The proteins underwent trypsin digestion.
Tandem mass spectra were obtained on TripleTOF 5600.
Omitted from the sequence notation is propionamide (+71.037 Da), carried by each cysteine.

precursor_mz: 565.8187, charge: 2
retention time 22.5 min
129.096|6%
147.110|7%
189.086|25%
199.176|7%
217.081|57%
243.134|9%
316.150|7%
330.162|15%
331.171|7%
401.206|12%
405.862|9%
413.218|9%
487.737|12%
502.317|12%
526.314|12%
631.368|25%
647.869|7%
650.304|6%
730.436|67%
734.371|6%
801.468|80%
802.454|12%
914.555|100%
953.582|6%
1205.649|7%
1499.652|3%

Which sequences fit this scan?
1. SELAVELLEK (confidence 0.99)

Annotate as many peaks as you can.
y4 502.32
y5 631.37
y6 730.44
y7 801.47
y8 914.56
b2 217.08
b3 330.16
b4 401.21
a2 189.09
int EL 243.13

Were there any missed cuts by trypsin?
Zero.

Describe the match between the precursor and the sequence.
Calculation gives m/z 565.8188, hence an error of -0.2 ppm.